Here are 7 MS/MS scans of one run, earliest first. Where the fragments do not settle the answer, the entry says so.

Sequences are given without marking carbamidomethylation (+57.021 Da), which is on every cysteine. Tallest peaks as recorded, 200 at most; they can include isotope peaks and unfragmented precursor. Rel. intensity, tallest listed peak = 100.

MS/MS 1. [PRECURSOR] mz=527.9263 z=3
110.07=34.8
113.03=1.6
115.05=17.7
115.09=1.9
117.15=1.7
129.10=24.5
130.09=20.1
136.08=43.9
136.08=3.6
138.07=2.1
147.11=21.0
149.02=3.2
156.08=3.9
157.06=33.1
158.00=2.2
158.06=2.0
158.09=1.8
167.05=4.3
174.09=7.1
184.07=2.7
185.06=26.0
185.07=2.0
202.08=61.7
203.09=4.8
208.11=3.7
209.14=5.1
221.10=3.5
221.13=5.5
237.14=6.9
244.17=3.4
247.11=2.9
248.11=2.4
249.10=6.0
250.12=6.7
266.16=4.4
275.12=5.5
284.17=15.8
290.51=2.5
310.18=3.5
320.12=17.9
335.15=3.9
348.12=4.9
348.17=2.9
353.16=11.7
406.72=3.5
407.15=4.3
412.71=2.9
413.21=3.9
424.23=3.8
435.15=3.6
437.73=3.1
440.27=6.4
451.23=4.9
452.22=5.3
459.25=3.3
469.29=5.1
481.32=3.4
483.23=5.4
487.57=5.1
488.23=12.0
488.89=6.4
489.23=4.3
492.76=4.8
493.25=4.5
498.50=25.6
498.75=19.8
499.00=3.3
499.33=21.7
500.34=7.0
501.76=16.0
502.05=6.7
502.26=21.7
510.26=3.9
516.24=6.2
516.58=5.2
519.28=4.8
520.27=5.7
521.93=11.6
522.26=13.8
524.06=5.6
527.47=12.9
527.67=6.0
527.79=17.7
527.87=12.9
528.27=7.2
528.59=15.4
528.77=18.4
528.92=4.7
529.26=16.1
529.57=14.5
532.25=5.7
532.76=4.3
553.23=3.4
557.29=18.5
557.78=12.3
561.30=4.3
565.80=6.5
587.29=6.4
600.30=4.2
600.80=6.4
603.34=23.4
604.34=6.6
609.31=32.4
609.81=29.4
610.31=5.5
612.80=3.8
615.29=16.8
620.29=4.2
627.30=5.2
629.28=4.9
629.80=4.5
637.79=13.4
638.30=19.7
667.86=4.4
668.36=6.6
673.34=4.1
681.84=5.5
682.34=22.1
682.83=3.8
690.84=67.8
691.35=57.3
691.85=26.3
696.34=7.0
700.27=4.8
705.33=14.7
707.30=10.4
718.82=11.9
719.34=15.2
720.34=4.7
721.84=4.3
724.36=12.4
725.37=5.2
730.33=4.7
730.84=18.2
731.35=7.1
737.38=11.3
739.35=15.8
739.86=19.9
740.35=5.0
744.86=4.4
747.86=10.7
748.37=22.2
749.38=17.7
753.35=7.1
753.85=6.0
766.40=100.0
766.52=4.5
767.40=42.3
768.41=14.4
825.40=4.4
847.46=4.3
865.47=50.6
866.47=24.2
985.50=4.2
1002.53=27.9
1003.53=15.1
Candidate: SNYSQHVYYRHK
Match probability: 99%
Other possibilities: n/a
Ion assignments: y1 = 147.11, y2 = 284.17, y3 = 440.27, y4 = 603.34, y5 = 766.40, y6 = 865.47, y7 = 1002.53, y7++ = 501.76, y8++ = 565.80, y9++ = 609.31, y10++ = 690.84, y11++ = 747.86, b2 = 202.08, y1-H2O = 129.10, y1-NH3 = 130.09, y2-H2O = 266.16, y7-NH3 = 985.50, y7-NH3++ = 493.25, y8-NH3++ = 557.29, y9-H2O++ = 600.30, y9-NH3++ = 600.80, y10-H2O++ = 681.84, y10-NH3++ = 682.34, y11-NH3++ = 739.35, b2-H2O = 184.07, b2-NH3 = 185.06, b3-NH3 = 348.12, b4-NH3 = 435.15, b6-NH3 = 700.27, a2 = 174.09, int HV-CO = 209.14, int HV = 237.14, int SQH-H2O = 335.15, int SQH = 353.16, int SQHV = 452.22, int YYRH = 620.29, immonium H = 110.07, immonium Y = 136.08, b2 isotope = 203.09, y4 isotope = 604.34, y9++ isotope = 609.81, y10-NH3++ isotope = 682.83, y10++ isotope = 691.35, y10++ 2nd isotope = 691.85, y11-NH3++ isotope = 739.86, y5 isotope = 767.40, y5 2nd isotope = 768.41, y6 isotope = 866.47, y7 isotope = 1003.53

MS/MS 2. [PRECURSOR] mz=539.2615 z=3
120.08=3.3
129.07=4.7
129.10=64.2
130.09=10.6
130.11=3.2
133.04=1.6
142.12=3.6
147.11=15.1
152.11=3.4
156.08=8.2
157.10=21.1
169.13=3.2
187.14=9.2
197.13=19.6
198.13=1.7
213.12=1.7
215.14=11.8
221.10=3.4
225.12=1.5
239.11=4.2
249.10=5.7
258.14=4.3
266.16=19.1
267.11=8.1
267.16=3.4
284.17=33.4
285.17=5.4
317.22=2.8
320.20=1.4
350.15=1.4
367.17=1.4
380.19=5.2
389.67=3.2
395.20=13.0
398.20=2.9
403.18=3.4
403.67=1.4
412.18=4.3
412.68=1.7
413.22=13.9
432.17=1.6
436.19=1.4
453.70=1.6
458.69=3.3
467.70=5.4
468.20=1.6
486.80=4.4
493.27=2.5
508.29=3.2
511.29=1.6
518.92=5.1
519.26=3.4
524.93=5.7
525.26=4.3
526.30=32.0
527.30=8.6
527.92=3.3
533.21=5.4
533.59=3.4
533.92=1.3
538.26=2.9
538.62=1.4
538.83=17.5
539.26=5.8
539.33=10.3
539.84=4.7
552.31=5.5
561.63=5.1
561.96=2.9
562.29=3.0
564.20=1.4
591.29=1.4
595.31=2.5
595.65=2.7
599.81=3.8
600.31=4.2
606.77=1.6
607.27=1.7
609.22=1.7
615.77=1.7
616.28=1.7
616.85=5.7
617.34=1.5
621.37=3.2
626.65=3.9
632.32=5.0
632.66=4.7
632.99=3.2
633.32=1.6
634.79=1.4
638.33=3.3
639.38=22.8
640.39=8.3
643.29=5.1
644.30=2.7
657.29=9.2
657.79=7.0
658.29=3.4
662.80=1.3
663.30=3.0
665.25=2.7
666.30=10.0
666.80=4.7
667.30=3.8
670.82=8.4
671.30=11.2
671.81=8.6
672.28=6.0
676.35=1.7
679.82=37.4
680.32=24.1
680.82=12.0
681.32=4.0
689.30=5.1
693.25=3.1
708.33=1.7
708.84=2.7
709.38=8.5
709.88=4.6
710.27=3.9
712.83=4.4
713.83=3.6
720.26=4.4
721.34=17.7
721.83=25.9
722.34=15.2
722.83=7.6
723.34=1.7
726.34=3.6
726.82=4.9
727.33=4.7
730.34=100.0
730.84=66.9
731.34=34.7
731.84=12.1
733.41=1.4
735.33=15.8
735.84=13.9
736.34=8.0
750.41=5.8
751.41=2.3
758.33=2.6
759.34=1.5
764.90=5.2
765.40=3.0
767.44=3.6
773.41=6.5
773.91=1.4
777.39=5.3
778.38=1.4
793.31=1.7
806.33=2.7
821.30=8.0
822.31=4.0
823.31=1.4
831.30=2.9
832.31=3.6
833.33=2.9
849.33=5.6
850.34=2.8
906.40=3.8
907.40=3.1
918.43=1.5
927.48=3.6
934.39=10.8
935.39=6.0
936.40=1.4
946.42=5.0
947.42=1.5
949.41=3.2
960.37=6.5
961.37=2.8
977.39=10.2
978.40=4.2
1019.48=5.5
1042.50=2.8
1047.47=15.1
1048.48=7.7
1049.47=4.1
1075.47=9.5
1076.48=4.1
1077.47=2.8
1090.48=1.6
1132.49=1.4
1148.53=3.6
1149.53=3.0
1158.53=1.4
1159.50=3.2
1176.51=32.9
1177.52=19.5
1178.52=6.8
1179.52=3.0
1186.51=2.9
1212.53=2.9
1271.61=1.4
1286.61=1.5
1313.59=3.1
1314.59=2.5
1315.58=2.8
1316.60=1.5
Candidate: [Carbamyl]-LTCRDCQLLEHK
Match probability: 99%
Other possibilities: n/a
Ion assignments: y1 = 147.11, y2 = 284.17, y3 = 413.22, y4 = 526.30, y5 = 639.38, y5++ = 320.20, y6 = 767.44, y7 = 927.48, y8 = 1042.50, y9++ = 599.81, y10++ = 679.82, y11++ = 730.34, b1 = 157.10, b2 = 258.14, b5 = 689.30, b6 = 849.33, b7 = 977.39, b8 = 1090.48, b11++ = 735.33, y1-NH3 = 130.09, y2-H2O = 266.16, y3-H2O = 395.20, y4-H2O = 508.29, y5-H2O = 621.37, y6-NH3 = 750.41, y9-NH3++ = 591.29, y10-H2O++ = 670.82, y11-H2O++ = 721.34, y11-NH3++ = 721.83, b5-NH3 = 672.28, b6-NH3 = 832.31, b7-NH3 = 960.37, b10-NH3 = 1315.58, b11-H2O++ = 726.34, b11-NH3++ = 726.82, a1 = 129.10, prec-NH3+++ = 533.59, prec+++ = 539.26, int EH-CO = 239.11, int EH-H2O = 249.10, int EH = 267.11, int LEH = 380.19, int CRD = 432.17, int LLEH = 493.27, int TCRD = 533.21, immonium C(cam) = 133.04, a1 isotope = 130.11, y2-H2O isotope = 267.16, y2 isotope = 285.17, y4 isotope = 527.30, prec-NH3+++ isotope = 533.92, y9++ isotope = 600.31, y5 isotope = 640.39, y10++ isotope = 680.32, y10++ 2nd isotope = 680.82, y10++ 3rd isotope = 681.32, y11-NH3++ isotope = 722.34, y11-NH3++ 2nd isotope = 722.83, b11-NH3++ isotope = 727.33, y11++ isotope = 730.84, y11++ 2nd isotope = 731.34, y11++ 3rd isotope = 731.84, b11++ isotope = 735.84, b11++ 2nd isotope = 736.34, b6 isotope = 850.34, b7-NH3 isotope = 961.37, b7 isotope = 978.40

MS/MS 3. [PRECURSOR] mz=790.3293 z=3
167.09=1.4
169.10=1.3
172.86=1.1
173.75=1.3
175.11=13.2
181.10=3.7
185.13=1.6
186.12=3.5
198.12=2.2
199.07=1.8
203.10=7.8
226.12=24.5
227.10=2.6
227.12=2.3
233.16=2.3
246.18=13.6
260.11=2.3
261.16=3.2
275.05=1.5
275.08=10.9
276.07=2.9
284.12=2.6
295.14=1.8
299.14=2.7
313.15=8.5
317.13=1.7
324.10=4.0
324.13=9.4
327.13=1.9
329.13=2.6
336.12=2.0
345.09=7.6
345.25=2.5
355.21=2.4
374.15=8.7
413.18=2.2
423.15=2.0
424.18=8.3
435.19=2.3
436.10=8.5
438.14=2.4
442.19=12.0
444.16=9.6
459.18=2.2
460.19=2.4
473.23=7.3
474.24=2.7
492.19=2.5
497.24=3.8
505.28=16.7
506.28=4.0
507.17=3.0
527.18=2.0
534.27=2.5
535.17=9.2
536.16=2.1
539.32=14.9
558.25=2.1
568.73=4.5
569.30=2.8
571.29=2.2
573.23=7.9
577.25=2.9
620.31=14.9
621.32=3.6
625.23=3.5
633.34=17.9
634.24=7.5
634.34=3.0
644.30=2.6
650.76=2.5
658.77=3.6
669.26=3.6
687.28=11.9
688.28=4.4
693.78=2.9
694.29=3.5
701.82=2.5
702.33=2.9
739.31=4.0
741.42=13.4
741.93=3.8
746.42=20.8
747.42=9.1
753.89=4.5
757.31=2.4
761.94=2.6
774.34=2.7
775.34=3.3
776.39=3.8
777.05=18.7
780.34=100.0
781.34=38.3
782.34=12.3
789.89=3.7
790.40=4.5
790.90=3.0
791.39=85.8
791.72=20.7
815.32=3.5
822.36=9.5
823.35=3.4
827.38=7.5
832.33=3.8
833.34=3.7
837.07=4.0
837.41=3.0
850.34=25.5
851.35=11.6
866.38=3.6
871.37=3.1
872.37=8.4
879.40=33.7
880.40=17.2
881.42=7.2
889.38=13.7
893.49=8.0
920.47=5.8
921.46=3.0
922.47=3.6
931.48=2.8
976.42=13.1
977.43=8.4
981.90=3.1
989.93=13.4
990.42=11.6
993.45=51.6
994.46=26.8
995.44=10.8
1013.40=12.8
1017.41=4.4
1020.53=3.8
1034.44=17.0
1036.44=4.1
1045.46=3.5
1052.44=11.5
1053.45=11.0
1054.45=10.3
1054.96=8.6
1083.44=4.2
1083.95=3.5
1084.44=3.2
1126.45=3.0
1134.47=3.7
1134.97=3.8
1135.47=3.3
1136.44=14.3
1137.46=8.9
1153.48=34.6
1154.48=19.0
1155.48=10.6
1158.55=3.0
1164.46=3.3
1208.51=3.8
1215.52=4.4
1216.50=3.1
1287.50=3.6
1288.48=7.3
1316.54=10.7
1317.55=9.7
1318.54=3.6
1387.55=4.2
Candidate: TTPQSEMGGYYCNVCDCVVK via the M+1 peak
Match probability: 90%
Other possibilities: n/a
Ion assignments: y2 = 246.18, y3 = 345.25, y4 = 505.28, y5 = 620.31, y6 = 780.34, y7 = 879.40, y8 = 993.45, y9 = 1153.48, y9++ = 577.25, y10 = 1316.54, y10++ = 658.77, y18++ = 1083.44, b2 = 203.10, b6 = 644.30, b7 = 775.34, b9 = 889.38, b10 = 1052.44, b11 = 1215.52, y8-NH3 = 976.42, y9-NH3 = 1136.44, y9-NH3++ = 568.73, b5-H2O = 497.24, b7-H2O = 757.31, b8-NH3 = 815.32, b9-H2O = 871.37, b10-H2O = 1034.44, a2 = 175.11, int PQ-CO = 198.12, int PQ = 226.12, int VC = 260.11, int CN = 275.08, int CD = 276.07, int PQS-H2O = 295.14, int YY-CO = 299.14, int PQS = 313.15, int YY = 327.13, int CNV = 374.15, int CDC = 436.10, int YCN = 438.14, int PQSE = 442.19, int VCDC = 535.17, int PQ isotope = 227.12, y4 isotope = 506.28, y5 isotope = 621.32, y6 isotope = 781.34, y6 2nd isotope = 782.34, b9-H2O isotope = 872.37, y7 isotope = 880.40, y8-NH3 isotope = 977.43, y8 isotope = 994.46, b10 isotope = 1053.45, b10 2nd isotope = 1054.45, y9 isotope = 1154.48, y9 2nd isotope = 1155.48, y10 isotope = 1317.55

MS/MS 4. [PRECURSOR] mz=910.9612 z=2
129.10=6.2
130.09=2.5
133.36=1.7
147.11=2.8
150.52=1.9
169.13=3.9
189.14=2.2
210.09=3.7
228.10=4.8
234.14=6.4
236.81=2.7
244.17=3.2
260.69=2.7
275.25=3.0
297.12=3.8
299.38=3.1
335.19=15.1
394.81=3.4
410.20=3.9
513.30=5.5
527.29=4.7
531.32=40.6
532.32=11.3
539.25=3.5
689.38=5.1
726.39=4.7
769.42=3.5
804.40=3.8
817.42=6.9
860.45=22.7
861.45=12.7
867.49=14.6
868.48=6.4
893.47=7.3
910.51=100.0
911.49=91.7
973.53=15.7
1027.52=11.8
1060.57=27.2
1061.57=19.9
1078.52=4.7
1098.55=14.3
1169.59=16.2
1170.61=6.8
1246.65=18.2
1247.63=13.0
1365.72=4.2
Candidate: GSTLSQWSLGNGTPVTSK via the M+1 peak
Match probability: 85%
Other possibilities: n/a
Ion assignments: y1 = 147.11, y2 = 234.14, y3 = 335.19, y5 = 531.32, y7 = 689.38, y9 = 860.45, y10 = 973.53, y11 = 1060.57, y12 = 1246.65, y1-H2O = 129.10, y1-NH3 = 130.09, y5-H2O = 513.30, b3-H2O = 228.10, y5 isotope = 532.32, y9 isotope = 861.45, y11 isotope = 1061.57

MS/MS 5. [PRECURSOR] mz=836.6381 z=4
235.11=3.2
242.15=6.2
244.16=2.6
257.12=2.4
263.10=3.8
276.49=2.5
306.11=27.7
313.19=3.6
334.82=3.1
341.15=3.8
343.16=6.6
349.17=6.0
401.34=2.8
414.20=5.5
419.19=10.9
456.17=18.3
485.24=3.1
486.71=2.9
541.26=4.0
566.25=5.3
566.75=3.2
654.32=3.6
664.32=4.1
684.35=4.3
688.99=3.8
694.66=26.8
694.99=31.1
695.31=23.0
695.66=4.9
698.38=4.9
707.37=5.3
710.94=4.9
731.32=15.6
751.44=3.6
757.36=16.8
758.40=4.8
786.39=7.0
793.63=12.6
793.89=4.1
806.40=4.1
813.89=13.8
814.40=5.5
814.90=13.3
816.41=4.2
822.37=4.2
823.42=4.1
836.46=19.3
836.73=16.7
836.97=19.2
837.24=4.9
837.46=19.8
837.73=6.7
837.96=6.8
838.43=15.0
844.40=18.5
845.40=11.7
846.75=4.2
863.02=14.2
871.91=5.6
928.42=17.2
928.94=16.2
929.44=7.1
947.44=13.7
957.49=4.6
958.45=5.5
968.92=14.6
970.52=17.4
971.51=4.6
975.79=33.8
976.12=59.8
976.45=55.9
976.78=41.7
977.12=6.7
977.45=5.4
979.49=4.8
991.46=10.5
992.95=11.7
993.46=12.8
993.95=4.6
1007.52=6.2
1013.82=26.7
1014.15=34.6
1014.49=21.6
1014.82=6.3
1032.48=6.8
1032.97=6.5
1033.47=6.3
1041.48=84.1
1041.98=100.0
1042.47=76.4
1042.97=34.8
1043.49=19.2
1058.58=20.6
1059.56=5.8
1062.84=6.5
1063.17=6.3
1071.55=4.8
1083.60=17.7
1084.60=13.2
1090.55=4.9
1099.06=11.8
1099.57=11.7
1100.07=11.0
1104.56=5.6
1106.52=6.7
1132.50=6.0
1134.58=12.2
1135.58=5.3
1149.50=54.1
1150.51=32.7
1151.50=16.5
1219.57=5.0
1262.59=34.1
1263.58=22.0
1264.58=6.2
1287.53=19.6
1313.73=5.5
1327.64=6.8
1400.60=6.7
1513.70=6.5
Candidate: [Carbamyl]-DFLSCRPTEIPENDILLCESRYNESDK
Match probability: 90%
Other possibilities: n/a
Ion assignments: y3 = 349.17, y10 = 1287.53, y11 = 1400.60, y12 = 1513.70, y12++ = 757.36, y13++ = 813.89, y15++ = 928.42, y16++ = 992.95, y17++ = 1041.48, y17+++ = 694.66, y24+++ = 975.79, b2 = 306.11, b3 = 419.19, b6 = 822.37, b9 = 1149.50, b10 = 1262.59, y17-H2O++ = 1032.48, b9-H2O++ = 566.25, int PEN = 341.15, int NDI = 343.16, int PEND = 456.17, b9-H2O++ isotope = 566.75, y17+++ isotope = 694.99, y24+++ isotope = 976.12, y24+++ 2nd isotope = 976.45, y24+++ 3rd isotope = 976.78, y17++ isotope = 1041.98, y17++ 2nd isotope = 1042.47, y17++ 3rd isotope = 1042.97, b9 isotope = 1150.51, b9 2nd isotope = 1151.50

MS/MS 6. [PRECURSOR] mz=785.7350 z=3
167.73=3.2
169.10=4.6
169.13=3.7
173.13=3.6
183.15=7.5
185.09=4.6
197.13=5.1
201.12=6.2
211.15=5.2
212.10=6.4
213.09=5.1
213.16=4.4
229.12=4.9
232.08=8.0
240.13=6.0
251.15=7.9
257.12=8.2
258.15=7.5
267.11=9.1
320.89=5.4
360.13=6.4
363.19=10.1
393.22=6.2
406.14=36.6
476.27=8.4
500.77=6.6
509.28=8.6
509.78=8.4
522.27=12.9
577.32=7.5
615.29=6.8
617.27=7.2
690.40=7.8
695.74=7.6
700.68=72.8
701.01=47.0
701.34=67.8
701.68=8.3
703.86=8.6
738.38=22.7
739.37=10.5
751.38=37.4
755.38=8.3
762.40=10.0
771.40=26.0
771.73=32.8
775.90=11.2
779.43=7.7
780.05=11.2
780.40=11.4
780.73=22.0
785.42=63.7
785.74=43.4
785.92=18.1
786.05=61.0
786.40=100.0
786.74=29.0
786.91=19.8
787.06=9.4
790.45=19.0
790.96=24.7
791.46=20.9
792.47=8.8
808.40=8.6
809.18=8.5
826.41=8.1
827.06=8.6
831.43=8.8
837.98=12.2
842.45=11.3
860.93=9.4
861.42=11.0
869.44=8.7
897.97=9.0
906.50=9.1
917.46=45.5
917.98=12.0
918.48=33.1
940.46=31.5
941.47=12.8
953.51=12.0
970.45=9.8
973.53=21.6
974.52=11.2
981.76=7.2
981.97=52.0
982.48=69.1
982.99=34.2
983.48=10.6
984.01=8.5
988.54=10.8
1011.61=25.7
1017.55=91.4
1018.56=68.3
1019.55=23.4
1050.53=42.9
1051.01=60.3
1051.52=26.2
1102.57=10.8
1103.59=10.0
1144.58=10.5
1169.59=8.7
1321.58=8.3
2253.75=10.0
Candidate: [Carbamyl]-VIHELANERWDVCLTLSEK
Match probability: 99%
Other possibilities: n/a
Ion assignments: y3 = 363.19, y4 = 476.27, y5 = 577.32, y6 = 690.40, y11++ = 703.86, y14++ = 860.93, y15++ = 917.46, y16++ = 981.97, y17++ = 1050.53, y17+++ = 700.68, y18+++ = 738.38, b3 = 393.22, b4 = 522.27, b15++ = 940.46, y2-H2O = 258.15, prec-NH3+++ = 780.05, prec+++ = 785.74, y17+++ isotope = 701.01, y17+++ 2nd isotope = 701.34, y14++ isotope = 861.42, y16++ isotope = 982.48, y16++ 2nd isotope = 982.99, y16++ 3rd isotope = 983.48

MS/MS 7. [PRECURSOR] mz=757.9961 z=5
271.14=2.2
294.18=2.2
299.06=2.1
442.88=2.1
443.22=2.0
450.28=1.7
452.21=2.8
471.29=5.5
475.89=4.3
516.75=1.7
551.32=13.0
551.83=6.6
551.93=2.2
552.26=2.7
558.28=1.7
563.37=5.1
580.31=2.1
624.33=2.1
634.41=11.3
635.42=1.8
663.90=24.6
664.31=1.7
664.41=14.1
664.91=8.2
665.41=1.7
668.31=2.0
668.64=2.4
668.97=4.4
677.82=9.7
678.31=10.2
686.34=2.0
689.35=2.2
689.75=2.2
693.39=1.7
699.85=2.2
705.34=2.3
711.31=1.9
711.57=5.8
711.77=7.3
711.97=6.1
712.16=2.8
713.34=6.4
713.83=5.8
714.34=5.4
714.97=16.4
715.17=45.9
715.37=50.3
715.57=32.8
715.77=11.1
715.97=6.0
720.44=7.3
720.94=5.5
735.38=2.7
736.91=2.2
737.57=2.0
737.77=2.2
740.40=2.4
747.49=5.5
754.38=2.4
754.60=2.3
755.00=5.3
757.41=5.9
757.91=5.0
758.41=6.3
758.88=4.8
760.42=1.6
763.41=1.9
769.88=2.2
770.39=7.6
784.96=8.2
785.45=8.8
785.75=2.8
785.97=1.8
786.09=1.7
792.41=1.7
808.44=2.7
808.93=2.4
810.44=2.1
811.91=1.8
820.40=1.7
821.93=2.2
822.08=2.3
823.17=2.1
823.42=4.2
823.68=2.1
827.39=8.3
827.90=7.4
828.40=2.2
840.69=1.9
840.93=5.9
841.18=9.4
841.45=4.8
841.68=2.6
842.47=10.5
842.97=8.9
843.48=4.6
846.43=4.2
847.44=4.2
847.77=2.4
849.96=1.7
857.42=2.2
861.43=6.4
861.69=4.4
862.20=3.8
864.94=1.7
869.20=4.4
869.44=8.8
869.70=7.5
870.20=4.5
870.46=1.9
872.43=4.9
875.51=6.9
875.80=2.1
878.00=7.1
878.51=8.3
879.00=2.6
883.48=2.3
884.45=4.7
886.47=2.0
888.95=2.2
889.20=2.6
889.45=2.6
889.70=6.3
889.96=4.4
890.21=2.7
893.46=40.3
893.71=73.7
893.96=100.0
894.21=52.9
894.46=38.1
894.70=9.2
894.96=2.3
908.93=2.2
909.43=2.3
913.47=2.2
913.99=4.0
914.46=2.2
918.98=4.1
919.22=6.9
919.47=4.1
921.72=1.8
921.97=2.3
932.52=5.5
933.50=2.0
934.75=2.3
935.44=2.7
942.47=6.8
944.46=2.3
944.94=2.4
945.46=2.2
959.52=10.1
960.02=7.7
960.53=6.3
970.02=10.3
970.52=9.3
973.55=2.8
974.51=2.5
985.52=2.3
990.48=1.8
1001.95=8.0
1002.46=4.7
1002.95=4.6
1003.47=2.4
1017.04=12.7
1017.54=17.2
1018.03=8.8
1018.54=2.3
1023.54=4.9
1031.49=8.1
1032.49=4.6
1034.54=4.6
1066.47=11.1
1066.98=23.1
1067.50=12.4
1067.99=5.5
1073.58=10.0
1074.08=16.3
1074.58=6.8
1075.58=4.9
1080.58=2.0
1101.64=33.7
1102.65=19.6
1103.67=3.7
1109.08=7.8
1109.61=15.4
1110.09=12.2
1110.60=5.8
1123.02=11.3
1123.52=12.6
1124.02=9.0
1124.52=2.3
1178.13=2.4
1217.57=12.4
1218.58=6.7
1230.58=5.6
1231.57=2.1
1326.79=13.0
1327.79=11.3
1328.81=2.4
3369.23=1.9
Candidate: LTPNAGSDRSFVWHALDYADELPKPEQLAIRFK via the M+1 peak
Match probability: 75%
Other possibilities: LTPN[Deamidated]AGSDRSFVWHALDYADELPKPEQLAIRFK [10%]
A deamidated peptide is hard to tell from a heavier isotope of the unmodified one.
Ion assignments, assuming the first: y2 = 294.18, y3 = 450.28, y4 = 563.37, y5 = 634.41, y6 = 747.49, y9 = 1101.64, y9++ = 551.32, y11 = 1326.79, y11++ = 663.90, y12++ = 720.44, y13++ = 784.96, y14++ = 842.47, y15++ = 878.00, y16++ = 959.52, y17++ = 1017.04, y18++ = 1073.58, y21+++ = 847.44, y31^5 = 714.97, b15++ = 820.40, prec-NH3^5 = 754.38, y9++ isotope = 551.83, y5 isotope = 635.42, y11++ isotope = 664.41, y11++ 2nd isotope = 664.91, y11++ 3rd isotope = 665.41, y31^5 isotope = 715.17, y31^5 2nd isotope = 715.37, y31^5 3rd isotope = 715.57, y12++ isotope = 720.94, y14++ isotope = 842.97, y21+++ isotope = 847.77, y15++ isotope = 878.51, y16++ isotope = 960.02, y16++ 2nd isotope = 960.53, y17++ isotope = 1017.54, y18++ isotope = 1074.08, y18++ 2nd isotope = 1074.58, y9 isotope = 1102.65, y11 isotope = 1327.79

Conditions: The sample was prepared from Homo sapiens. Sample details: strain: U2OS; treatment: untreated; time: 0 h; extract: His10-SUMO-2 conjugate purification (denaturing). Enzyme used for proteolysis: trypsin. Spectra were acquired by HCD fragmentation.